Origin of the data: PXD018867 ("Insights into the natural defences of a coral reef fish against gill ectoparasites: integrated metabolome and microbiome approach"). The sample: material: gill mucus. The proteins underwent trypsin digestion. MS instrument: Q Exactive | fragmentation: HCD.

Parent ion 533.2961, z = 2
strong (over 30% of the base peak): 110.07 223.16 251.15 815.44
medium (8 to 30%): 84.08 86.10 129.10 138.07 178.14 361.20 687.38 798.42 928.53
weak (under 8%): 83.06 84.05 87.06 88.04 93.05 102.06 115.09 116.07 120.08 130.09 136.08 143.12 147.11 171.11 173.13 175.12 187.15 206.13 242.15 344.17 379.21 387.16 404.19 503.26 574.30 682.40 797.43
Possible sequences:
  HLQLAVRND (confidence 80%)
  HIQLAVRND (confidence 20%)
The I/L forms fit the peaks equally well.
Precursor neutral mass: 1064.578 Da
Ions assigned, taking the likeliest candidate: y3 = 404.19; y4 = 503.26; y5 = 574.30; y6 = 687.38; y7 = 815.44; y8 = 928.53; b2 = 251.15; b3 = 379.21; y3-NH3 = 387.16; y7-H2O = 797.43; y7-NH3 = 798.42; b3-H2O = 361.20; a2 = 223.16; int(AV-CO) = 143.12; int(AV) = 171.11; int(LQ) = 242.15; immonium Q-NH3 = 84.05; immonium L/I = 86.10; immonium N = 87.06; immonium D = 88.04; immonium H = 110.07